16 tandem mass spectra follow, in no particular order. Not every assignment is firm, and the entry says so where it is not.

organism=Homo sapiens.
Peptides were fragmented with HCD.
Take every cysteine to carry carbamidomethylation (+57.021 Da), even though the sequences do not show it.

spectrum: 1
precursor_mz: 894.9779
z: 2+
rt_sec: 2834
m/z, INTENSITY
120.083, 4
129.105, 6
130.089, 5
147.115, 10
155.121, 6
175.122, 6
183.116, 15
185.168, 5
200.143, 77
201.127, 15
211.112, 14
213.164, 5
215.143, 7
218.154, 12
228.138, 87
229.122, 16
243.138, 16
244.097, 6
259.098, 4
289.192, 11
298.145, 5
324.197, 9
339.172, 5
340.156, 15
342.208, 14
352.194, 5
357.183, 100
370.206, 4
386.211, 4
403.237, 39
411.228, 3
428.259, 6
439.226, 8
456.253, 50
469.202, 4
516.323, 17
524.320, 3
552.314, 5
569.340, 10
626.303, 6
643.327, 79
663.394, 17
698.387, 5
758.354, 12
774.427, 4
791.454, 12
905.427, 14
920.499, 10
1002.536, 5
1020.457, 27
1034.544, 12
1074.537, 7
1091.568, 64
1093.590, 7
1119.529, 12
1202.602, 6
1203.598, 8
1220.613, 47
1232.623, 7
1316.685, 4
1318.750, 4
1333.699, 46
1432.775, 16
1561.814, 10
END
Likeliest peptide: N[Deamidated]IKVLEGNEQFINAAK
Conf.: 60%
Other possibilities: NIKVLEGNEQFINAAK as its M+1 isotope - 40%
The extra dalton could be deamidation or an isotope peak.
Measured neutral mass: 1787.941 Da
Matched peaks for the leading candidate:
* 120.083 = imm(F)
* 129.105 = y1-H2O+
* 130.089 = y1-NH3+
* 147.115 = y1+
* 200.143 = y2-H2O+
* 201.127 = a2+
* 211.112 = b2-H2O+
* 218.154 = y2+
* 229.122 = b2+
* 289.192 = y3+
* 324.197 = internal VLE-H2O
* 342.208 = internal VLE
* 386.211 = y4-NH3+
* 403.237 = y4+
* 516.323 = y5+
* 663.394 = y6+
* 774.427 = y7-NH3+
* 791.454 = y7+
* 920.499 = y8+
* 1034.544 = y9+
* 1074.537 = y10-NH3+
* 1091.568 = y10+
* 1202.602 = y11-H2O+
* 1203.598 = y11-H2O+ isotope
* 1220.613 = y11+
* 1333.699 = y12+
* 1432.775 = y13+

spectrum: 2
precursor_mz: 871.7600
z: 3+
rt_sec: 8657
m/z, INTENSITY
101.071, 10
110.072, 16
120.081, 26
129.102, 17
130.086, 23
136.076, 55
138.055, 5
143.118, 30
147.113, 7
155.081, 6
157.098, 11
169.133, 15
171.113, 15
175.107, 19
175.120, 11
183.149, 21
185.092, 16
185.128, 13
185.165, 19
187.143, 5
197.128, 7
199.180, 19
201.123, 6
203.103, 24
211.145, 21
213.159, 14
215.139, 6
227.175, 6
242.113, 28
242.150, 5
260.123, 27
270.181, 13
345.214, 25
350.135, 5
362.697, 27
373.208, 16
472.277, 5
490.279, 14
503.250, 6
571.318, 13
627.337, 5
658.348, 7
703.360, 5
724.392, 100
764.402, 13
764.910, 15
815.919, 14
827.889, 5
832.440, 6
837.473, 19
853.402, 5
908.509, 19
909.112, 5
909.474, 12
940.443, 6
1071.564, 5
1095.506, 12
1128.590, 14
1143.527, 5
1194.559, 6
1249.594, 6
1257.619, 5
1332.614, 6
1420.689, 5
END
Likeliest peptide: DSGDGVTHNVPIYEGYALPHAIMR as its M+1 isotope
Conf.: 85%
Elemental formula: C115H174N32O36S
Measured neutral mass: 2612.258 Da (M+1 peak)
Matched peaks:
* 110.072 = imm(H)
* 136.076 = imm(Y)
* 175.120 = y1+
* 350.135 = internal YEG
* 362.697 = y6++
* 490.279 = y4+
* 503.250 = internal PIYE
* 627.337 = y5+
* 724.392 = y6+
* 815.919 = y14++
* 837.473 = y7+
* 908.509 = y8+
* 1071.564 = y9+
* 1128.590 = y10+
* 1257.619 = y11+
* 1420.689 = y12+

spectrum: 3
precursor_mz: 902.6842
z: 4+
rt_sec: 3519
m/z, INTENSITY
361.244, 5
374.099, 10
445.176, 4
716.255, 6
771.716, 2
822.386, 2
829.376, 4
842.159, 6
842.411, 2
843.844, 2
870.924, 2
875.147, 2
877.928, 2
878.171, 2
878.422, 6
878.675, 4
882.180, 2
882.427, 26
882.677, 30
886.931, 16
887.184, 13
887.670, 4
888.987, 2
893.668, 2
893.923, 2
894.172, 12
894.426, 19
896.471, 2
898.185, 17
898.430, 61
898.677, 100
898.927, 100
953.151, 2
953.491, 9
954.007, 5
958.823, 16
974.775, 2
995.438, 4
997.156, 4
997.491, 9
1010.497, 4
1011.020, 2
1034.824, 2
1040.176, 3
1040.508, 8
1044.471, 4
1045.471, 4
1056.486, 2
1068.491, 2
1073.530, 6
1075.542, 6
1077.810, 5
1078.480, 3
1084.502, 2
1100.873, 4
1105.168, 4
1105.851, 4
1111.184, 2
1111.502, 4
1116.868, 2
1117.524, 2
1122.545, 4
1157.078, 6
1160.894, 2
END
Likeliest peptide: QDM[Oxidation]VEDYRNKYEDEINKRTNAENEFVTIK
Conf.: 90%
Elemental formula: C153H239N43O56S
Measured neutral mass: 3606.708 Da
Matched peaks:
* 361.244 = y3+
* 374.099 = b3-NH3+
* 716.255 = b6-H2O+
* 771.716 = y19+++
* 888.987 = y15++
* 898.185 = parent-H2O++++
* 898.430 = parent-NH3++++
* 898.677 = parent-NH3++++ isotope
* 898.927 = parent-NH3++++ 2nd isotope
* 953.491 = y16++
* 958.823 = y23+++
* 997.156 = y24+++
* 997.491 = y24+++ isotope
* 1011.020 = y17++
* 1040.176 = y25+++
* 1040.508 = y25+++ isotope
* 1075.542 = y18++
* 1157.078 = y19++

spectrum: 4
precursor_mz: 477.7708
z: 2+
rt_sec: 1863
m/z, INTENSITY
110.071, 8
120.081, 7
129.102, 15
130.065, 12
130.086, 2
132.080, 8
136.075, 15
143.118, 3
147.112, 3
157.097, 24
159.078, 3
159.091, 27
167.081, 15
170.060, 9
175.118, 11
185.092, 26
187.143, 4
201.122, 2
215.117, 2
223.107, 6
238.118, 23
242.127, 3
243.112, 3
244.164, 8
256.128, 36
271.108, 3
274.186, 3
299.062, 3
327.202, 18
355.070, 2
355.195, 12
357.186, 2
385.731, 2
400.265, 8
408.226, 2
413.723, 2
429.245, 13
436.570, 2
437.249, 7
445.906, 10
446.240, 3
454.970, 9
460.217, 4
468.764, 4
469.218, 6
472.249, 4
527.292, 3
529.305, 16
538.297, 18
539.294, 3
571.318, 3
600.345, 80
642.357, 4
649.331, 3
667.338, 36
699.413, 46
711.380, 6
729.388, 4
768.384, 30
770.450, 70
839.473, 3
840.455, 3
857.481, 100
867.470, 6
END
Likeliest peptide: PSAVAERPK
Conf.: 99%
Elemental formula: C41H71N13O13
Measured neutral mass: 953.527 Da
Matched peaks:
* 129.102 = y1-H2O+
* 130.086 = y1-NH3+
* 147.112 = y1+
* 157.097 = a2+
* 167.081 = b2-H2O+
* 185.092 = b2+
* 238.118 = b3-H2O+
* 244.164 = y2+
* 256.128 = b3+
* 327.202 = a4+
* 355.195 = b4+
* 357.186 = internal AER
* 385.731 = y7++
* 400.265 = y3+
* 408.226 = b5-H2O+
* 429.245 = y8++
* 468.764 = parent-H2O++
* 529.305 = y4+
* 600.345 = y5+
* 699.413 = y6+
* 711.380 = b7+
* 770.450 = y7+
* 839.473 = y8-H2O+
* 840.455 = y8-NH3+
* 857.481 = y8+

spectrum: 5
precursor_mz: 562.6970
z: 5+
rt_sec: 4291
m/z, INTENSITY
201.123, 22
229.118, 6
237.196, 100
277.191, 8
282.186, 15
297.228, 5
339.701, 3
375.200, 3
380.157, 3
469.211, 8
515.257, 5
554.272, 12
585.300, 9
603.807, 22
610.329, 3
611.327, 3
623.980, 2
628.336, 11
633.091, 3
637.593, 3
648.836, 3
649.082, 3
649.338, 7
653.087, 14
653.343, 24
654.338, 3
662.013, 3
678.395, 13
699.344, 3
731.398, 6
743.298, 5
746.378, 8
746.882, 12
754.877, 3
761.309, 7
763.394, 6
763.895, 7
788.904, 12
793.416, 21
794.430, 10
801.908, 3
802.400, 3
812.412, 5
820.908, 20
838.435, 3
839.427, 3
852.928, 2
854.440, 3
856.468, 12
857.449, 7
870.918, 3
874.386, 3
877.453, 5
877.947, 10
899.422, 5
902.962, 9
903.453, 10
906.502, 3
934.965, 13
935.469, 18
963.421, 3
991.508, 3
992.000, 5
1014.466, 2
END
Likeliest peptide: TVGNNKTLLDIDNTRM[Oxidation]TLDDFRIK
Conf.: 90%
Elemental formula: C119H201N35O41S
Measured neutral mass: 2808.449 Da
Matched peaks:
* 201.123 = b2+
* 282.186 = y4++
* 339.701 = y5++
* 469.211 = b5-NH3+
* 585.300 = y14+++
* 678.395 = y5+
* 731.398 = y12-CH4SO++
* 754.877 = y12-NH3++
* 763.394 = y12++
* 763.895 = y12++ isotope
* 788.904 = y13-CH4SO++
* 793.416 = y6+
* 820.908 = y13++
* 877.453 = y14++
* 877.947 = y14++ isotope
* 902.962 = y15-CH4SO++
* 906.502 = y7+
* 934.965 = y15++
* 935.469 = y15++ isotope
* 991.508 = y16++

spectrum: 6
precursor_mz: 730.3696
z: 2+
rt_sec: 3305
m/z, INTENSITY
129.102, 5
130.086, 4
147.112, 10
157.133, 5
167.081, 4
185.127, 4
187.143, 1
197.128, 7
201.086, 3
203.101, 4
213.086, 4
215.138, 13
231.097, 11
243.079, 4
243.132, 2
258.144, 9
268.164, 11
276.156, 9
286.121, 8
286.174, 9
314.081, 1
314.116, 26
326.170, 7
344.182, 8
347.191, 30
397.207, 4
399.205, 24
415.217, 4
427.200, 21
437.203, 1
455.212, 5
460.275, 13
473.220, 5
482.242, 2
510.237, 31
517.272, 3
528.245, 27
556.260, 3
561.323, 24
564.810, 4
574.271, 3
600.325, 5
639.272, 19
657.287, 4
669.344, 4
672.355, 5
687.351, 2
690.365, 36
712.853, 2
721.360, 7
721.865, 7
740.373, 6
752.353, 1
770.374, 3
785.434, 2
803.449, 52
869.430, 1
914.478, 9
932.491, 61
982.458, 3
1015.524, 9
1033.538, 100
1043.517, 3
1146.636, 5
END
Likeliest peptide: [Gln->pyro-Glu]-QMALTELETLAEK
Conf.: 99%
Elemental formula: C63H106N14O23S
Measured neutral mass: 1458.725 Da
Matched peaks:
* 129.102 = y1-H2O+
* 130.086 = y1-NH3+
* 147.112 = y1+
* 157.133 = internal AL-CO
* 185.127 = internal AL
* 187.143 = internal LT-CO
* 197.128 = internal LT-H2O
* 201.086 = internal AE
* 203.101 = internal TE-CO
* 213.086 = internal TE-H2O
* 215.138 = internal LT
* 231.097 = internal TE
* 243.079 = b2+
* 243.132 = internal EL
* 258.144 = y2-H2O+
* 268.164 = internal ALT-H2O
* 276.156 = y2+
* 286.121 = a3+
* 286.174 = internal ALT
* 314.116 = b3+
* 326.170 = internal LTE-H2O
* 344.182 = internal LTE
* 347.191 = y3+
* 399.205 = a4+
* 415.217 = internal ALTE
* 427.200 = b4+
* 460.275 = y4+
* 473.220 = internal TELE
* 510.237 = b5-H2O+
* 517.272 = y9++
* 528.245 = b5+
* 561.323 = y5+
* 564.810 = y10-H2O++
* 600.325 = y11-H2O++
* 639.272 = b6-H2O+
* 657.287 = b6+
* 672.355 = y6-H2O+
* 690.365 = y6+
* 721.360 = parent-H2O++
* 721.865 = parent-H2O++ isotope
* 770.374 = b7+
* 785.434 = y7-H2O+
* 803.449 = y7+
* 914.478 = y8-H2O+
* 932.491 = y8+
* 982.458 = b9-H2O+
* 1015.524 = y9-H2O+
* 1033.538 = y9+

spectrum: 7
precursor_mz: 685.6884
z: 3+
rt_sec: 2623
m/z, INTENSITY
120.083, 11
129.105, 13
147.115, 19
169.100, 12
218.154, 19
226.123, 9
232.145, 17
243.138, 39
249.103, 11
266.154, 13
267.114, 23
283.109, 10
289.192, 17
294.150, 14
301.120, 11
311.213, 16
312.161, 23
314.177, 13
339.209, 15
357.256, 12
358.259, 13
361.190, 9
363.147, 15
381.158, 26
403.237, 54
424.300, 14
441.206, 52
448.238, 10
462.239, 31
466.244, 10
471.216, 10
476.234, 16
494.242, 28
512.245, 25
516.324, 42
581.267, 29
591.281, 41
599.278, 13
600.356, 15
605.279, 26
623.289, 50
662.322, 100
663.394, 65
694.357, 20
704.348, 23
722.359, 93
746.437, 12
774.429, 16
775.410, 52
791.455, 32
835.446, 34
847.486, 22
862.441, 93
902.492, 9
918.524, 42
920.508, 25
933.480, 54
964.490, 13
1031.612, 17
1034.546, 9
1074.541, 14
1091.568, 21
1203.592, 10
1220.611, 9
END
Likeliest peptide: EHNIKVLEGNEQFINAAK as its M+1 isotope
Conf.: 90%
Elemental formula: C90H144N26O29
Measured neutral mass: 2054.043 Da (M+1 peak)
Matched peaks:
* 120.083 = imm(F)
* 129.105 = y1-H2O+
* 147.115 = y1+
* 218.154 = y2+
* 249.103 = b2-H2O+
* 267.114 = b2+
* 283.109 = internal EGN-H2O
* 289.192 = y3+
* 301.120 = internal EGN
* 363.147 = b3-H2O+
* 381.158 = b3+
* 403.237 = y4+
* 476.234 = b4-H2O+
* 494.242 = b4+
* 516.324 = y5+
* 663.394 = y6+
* 774.429 = y7-NH3+
* 791.455 = y7+
* 902.492 = y8-H2O+
* 920.508 = y8+
* 1034.546 = y9+
* 1074.541 = y10-NH3+
* 1091.568 = y10+
* 1203.592 = y11-NH3+
* 1220.611 = y11+

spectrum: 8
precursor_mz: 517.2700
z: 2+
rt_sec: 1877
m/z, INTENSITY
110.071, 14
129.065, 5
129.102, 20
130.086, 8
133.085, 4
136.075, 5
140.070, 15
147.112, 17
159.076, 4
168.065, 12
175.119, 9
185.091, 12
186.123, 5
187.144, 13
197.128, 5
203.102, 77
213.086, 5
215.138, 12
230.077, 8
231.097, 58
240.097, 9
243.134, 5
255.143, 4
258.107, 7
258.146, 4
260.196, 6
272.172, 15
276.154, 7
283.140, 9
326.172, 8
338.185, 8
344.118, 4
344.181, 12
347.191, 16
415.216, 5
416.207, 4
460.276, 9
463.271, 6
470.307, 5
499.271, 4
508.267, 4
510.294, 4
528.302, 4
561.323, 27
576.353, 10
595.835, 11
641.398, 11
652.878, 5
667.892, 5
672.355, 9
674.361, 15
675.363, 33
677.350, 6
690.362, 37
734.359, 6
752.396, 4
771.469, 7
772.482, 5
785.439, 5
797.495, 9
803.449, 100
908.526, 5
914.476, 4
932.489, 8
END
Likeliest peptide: TELETLAEK
Conf.: 99%
Elemental formula: C44H76N10O18
Measured neutral mass: 1032.525 Da
Matched peaks:
* 129.102 = y1-H2O+
* 130.086 = y1-NH3+
* 147.112 = y1+
* 187.144 = internal TL-CO
* 197.128 = internal TL-H2O
* 203.102 = a2+
* 213.086 = b2-H2O+
* 215.138 = internal TL
* 231.097 = b2+
* 243.134 = internal EL
* 258.146 = y2-H2O+
* 276.154 = y2+
* 326.172 = b3-H2O+
* 344.181 = b3+
* 347.191 = y3+
* 415.216 = internal ETLA
* 460.276 = y4+
* 508.267 = parent-H2O++
* 561.323 = y5+
* 672.355 = y6-H2O+
* 690.362 = y6+
* 785.439 = y7-H2O+
* 803.449 = y7+
* 914.476 = y8-H2O+
* 932.489 = y8+

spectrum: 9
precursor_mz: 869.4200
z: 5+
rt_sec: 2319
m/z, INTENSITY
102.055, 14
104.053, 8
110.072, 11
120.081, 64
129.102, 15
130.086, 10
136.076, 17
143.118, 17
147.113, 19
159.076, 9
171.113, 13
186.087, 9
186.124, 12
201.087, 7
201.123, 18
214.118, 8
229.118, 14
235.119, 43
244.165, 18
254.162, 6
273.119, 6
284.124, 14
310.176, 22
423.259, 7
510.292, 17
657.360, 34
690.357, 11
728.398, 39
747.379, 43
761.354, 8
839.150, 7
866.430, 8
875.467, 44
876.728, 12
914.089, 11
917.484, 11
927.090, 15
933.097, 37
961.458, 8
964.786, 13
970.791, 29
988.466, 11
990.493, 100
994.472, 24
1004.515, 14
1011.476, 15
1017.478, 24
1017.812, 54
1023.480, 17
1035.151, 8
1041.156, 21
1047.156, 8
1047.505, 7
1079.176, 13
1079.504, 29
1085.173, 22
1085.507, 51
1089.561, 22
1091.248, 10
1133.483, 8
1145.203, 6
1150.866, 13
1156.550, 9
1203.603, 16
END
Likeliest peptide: HPNSPLDEENLTQENQDRGTHVDLGLASANVDFAFSLYK as its M+1 isotope
Conf.: 80%
Measured neutral mass: 4342.064 Da (M+1 peak)
Matched peaks:
* 102.055 = imm(E)
* 110.072 = imm(H)
* 120.081 = imm(F)
* 129.102 = y1-H2O+
* 130.086 = y1-NH3+
* 136.076 = imm(Y)
* 143.118 = internal LG-CO
* 147.113 = y1+
* 159.076 = internal GT
* 171.113 = internal LG
* 186.087 = internal AN
* 186.124 = internal NV-CO
* 201.123 = internal SL
* 214.118 = internal NV
* 229.118 = internal LD
* 235.119 = b2+
* 273.119 = internal SAN
* 310.176 = y2+
* 423.259 = y3+
* 510.292 = y4+
* 657.360 = y5+
* 728.398 = y6+
* 761.354 = b7+
* 875.467 = y7+
* 914.089 = b24+++
* 933.097 = b25+++
* 970.791 = b26+++
* 990.493 = y8+
* 994.472 = b27+++
* 1023.480 = b28+++
* 1047.156 = b29+++
* 1085.173 = b30+++
* 1085.507 = b30+++ isotope
* 1089.561 = y9+
* 1133.483 = b10+
* 1203.603 = y10+

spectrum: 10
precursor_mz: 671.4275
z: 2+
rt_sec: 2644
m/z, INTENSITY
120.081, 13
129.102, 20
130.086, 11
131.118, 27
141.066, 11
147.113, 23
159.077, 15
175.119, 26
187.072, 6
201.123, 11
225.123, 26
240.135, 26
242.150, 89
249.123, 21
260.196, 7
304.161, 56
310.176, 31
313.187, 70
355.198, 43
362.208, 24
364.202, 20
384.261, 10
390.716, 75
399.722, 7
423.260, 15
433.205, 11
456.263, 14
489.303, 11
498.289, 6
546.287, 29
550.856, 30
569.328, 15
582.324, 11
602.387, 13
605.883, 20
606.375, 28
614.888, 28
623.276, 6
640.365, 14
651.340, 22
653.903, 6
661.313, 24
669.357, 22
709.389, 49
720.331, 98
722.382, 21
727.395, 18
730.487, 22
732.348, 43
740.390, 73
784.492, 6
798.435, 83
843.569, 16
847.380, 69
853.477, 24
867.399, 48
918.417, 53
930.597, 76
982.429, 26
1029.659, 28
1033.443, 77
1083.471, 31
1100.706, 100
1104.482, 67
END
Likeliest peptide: IQAVSLKIQTLK
Conf.: 99%
Elemental formula: C61H112N16O17
Measured neutral mass: 1340.840 Da
Matched peaks:
* 129.102 = y1-H2O+
* 130.086 = y1-NH3+
* 147.113 = y1+
* 225.123 = b2-NH3+
* 242.150 = b2+
* 260.196 = y2+
* 313.187 = b3+
* 489.303 = y4+
* 550.856 = y10++
* 602.387 = y5+
* 605.883 = y11-H2O++
* 606.375 = y11-NH3++
* 614.888 = y11++
* 730.487 = y6+
* 843.569 = y7+
* 930.597 = y8+
* 1029.659 = y9+
* 1100.706 = y10+

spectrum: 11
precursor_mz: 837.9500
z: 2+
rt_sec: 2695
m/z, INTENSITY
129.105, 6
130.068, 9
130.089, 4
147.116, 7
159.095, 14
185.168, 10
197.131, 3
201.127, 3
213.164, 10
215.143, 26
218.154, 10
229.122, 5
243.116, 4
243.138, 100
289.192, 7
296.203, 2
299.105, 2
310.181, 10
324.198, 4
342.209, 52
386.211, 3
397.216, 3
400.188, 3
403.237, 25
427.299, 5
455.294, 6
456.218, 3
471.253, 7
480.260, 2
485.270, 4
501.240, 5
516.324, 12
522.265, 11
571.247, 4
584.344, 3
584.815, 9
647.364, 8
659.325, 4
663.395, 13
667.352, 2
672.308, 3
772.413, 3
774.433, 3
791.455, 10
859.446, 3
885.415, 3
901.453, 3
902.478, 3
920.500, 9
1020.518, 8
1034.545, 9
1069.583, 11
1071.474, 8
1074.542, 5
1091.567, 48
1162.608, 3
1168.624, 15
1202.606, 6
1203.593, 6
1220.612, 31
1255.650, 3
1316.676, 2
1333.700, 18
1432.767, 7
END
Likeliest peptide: IKVLEGNEQFINAAK as its M+1 isotope
Conf.: 90%
Elemental formula: C75H124N20O23
Measured neutral mass: 1673.885 Da (M+1 peak)
Matched peaks:
* 129.105 = y1-H2O+
* 130.089 = y1-NH3+
* 147.116 = y1+
* 201.127 = y2-NH3+
* 218.154 = y2+
* 289.192 = y3+
* 324.198 = internal VLE-H2O
* 342.209 = internal VLE
* 386.211 = y4-NH3+
* 403.237 = y4+
* 516.324 = y5+
* 663.395 = y6+
* 667.352 = y12++
* 774.433 = y7-NH3+
* 791.455 = y7+
* 920.500 = y8+
* 1034.545 = y9+
* 1074.542 = y10-NH3+
* 1091.567 = y10+
* 1202.606 = y11-H2O+
* 1203.593 = y11-NH3+
* 1220.612 = y11+
* 1316.676 = y12-NH3+
* 1333.700 = y12+
* 1432.767 = y13+

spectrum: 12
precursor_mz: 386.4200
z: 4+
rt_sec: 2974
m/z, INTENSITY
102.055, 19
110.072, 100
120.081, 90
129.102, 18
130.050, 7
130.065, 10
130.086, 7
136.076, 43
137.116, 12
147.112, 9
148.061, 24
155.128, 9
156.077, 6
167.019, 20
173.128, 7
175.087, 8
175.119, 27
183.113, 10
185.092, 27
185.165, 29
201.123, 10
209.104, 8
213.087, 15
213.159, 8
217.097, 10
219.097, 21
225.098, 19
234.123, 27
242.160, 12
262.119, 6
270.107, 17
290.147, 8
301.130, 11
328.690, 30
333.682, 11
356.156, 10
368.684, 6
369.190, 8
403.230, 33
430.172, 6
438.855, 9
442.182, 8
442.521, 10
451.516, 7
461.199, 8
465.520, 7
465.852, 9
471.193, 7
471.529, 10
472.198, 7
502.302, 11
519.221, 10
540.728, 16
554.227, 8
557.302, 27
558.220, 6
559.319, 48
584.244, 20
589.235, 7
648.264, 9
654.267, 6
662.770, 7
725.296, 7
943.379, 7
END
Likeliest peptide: LN[Deamidated]FSHGTHEYHAE
Conf.: 99%
Elemental formula: C68H91N19O23
Measured neutral mass: 1541.651 Da
Matched peaks:
* 102.055 = imm(E)
* 110.072 = imm(H)
* 120.081 = imm(F)
* 130.050 = y1-H2O+
* 136.076 = imm(Y)
* 148.061 = y1+
* 201.123 = a2+
* 219.097 = y2+
* 356.156 = y3+
* 430.172 = internal HEY
* 438.855 = y11+++
* 472.198 = y8++
* 519.221 = y4+
* 540.728 = y9++
* 584.244 = y10++
* 648.264 = y5+

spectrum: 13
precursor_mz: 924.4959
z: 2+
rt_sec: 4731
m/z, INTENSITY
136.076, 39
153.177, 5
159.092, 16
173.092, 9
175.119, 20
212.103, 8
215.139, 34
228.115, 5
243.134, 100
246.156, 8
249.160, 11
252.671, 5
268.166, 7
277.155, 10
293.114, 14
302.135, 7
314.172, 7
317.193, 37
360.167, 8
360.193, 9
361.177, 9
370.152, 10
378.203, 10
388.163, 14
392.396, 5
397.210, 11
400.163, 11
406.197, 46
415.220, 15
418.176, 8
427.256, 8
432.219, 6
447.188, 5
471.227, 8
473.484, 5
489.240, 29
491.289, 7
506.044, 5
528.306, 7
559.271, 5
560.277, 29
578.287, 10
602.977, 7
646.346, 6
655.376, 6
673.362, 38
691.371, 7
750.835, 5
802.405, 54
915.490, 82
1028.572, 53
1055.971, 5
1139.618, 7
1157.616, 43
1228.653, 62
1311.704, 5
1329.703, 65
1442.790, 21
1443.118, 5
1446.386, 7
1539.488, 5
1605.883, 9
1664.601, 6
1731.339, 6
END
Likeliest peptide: LEYLTAEILELAGN[Deamidated]AAR
Conf.: 99%
Elemental formula: C82H134N20O28
Measured neutral mass: 1846.977 Da
Matched peaks:
* 136.076 = imm(Y)
* 173.092 = internal TA
* 175.119 = y1+
* 215.139 = a2+
* 243.134 = b2+
* 246.156 = y2+
* 249.160 = internal YL-CO
* 277.155 = internal YL
* 293.114 = internal EY
* 302.135 = internal TAE
* 314.172 = internal AEI
* 317.193 = y3+
* 378.203 = a3+
* 406.197 = b3+
* 415.220 = internal LTAE
* 427.256 = internal AEIL
* 432.219 = y4+
* 489.240 = y5+
* 560.277 = y6+
* 673.362 = y7+
* 691.371 = b6+
* 802.405 = y8+
* 915.490 = y9+
* 1028.572 = y10+
* 1157.616 = y11+
* 1228.653 = y12+
* 1329.703 = y13+
* 1442.790 = y14+

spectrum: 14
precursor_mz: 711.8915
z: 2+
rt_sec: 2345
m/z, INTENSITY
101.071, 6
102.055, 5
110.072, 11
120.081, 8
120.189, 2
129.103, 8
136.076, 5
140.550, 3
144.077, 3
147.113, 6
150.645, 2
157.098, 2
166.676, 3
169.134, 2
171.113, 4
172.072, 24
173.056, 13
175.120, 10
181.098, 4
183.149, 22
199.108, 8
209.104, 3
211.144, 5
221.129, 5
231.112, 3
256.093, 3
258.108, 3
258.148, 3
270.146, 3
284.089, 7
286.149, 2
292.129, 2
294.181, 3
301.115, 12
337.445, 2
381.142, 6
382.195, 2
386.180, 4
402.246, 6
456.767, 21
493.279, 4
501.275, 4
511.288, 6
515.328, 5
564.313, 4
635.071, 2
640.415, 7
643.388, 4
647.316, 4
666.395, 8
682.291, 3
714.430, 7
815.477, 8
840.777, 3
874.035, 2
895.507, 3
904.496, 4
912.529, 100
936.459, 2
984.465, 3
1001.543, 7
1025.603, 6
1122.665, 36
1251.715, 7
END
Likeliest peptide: [Carbamyl]-QEPIPTAQLVQR
Conf.: 99%
Elemental formula: C61H103N19O20
Measured neutral mass: 1421.768 Da
Matched peaks:
* 101.071 = imm(Q)
* 102.055 = imm(E)
* 144.077 = a1+
* 171.113 = internal PT-CO
* 172.072 = b1+
* 175.120 = y1+
* 181.098 = internal PT-H2O
* 183.149 = internal PI-CO
* 199.108 = internal PT
* 211.144 = internal PI
* 270.146 = internal PTA
* 284.089 = b2-NH3+
* 286.149 = y2-NH3+
* 301.115 = b2+
* 381.142 = b3-NH3+
* 402.246 = y3+
* 456.767 = y8++
* 511.288 = internal PTAQL
* 515.328 = y4+
* 643.388 = y5+
* 714.430 = y6+
* 815.477 = y7+
* 895.507 = y8-NH3+
* 912.529 = y8+
* 1025.603 = y9+
* 1122.665 = y10+
* 1251.715 = y11+

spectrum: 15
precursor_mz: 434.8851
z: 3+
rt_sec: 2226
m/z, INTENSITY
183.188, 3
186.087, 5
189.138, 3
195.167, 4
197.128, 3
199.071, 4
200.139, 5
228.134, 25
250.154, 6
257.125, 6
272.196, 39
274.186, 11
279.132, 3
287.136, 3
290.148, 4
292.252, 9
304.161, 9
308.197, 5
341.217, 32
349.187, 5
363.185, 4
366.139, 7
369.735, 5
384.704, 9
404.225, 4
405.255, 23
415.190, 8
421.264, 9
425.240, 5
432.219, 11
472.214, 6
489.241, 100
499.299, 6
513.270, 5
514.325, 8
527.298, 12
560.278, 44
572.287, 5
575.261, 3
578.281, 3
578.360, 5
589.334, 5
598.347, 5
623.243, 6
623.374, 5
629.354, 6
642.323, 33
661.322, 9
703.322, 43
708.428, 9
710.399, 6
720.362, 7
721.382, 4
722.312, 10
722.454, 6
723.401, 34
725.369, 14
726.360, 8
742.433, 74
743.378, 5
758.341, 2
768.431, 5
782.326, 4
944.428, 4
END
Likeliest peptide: [Carbamyl]-LAIWDTAGQER
Conf.: 99%
Elemental formula: C56H87N17O19
Measured neutral mass: 1301.633 Da
Matched peaks:
* 186.087 = internal GQ
* 200.139 = a2+
* 228.134 = b2+
* 257.125 = internal AGQ
* 287.136 = y2-NH3+
* 304.161 = y2+
* 341.217 = b3+
* 415.190 = y3-NH3+
* 432.219 = y3+
* 472.214 = y4-NH3+
* 489.241 = y4+
* 499.299 = a4+
* 527.298 = b4+
* 560.278 = y5+
* 642.323 = b5+
* 661.322 = y6+
* 743.378 = b6+
* 758.341 = y7-H2O+
* 944.428 = y8-H2O+

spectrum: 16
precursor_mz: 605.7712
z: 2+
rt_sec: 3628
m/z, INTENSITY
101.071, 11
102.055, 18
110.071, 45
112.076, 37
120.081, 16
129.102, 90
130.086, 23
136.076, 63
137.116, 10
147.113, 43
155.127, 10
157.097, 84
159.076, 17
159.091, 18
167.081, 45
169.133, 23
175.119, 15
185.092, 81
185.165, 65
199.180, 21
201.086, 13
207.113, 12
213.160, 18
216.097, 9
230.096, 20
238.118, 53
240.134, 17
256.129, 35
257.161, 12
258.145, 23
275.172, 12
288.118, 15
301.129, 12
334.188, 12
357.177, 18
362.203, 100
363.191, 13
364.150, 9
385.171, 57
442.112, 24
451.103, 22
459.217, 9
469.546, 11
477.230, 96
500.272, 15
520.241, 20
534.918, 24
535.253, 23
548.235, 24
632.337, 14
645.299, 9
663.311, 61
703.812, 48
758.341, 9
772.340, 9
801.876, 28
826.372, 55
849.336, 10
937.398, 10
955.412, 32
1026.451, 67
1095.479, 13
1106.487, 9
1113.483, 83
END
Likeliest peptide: PSAEYWN[Deamidated]SQK
Conf.: 99%
Elemental formula: C54H75N13O19
Measured neutral mass: 1209.528 Da
Matched peaks:
* 101.071 = imm(Q)
* 102.055 = imm(E)
* 129.102 = y1-H2O+
* 130.086 = y1-NH3+
* 136.076 = imm(Y)
* 147.113 = y1+
* 157.097 = a2+
* 159.076 = internal SA
* 159.091 = imm(W)
* 167.081 = b2-H2O+
* 185.092 = b2+
* 201.086 = internal AE
* 216.097 = internal SQ
* 238.118 = b3-H2O+
* 256.129 = b3+
* 257.161 = y2-H2O+
* 258.145 = y2-NH3+
* 275.172 = y2+
* 288.118 = internal SAE
* 357.177 = a4+
* 362.203 = y3+
* 364.150 = internal AEY
* 385.171 = b4+
* 459.217 = y4-H2O+
* 477.230 = y4+
* 520.241 = a5+
* 548.235 = b5+
* 645.299 = y5-H2O+
* 663.311 = y5+
* 826.372 = y6+
* 849.336 = b7+
* 937.398 = y7-H2O+
* 955.412 = y7+
* 1026.451 = y8+
* 1095.479 = y9-H2O+
* 1113.483 = y9+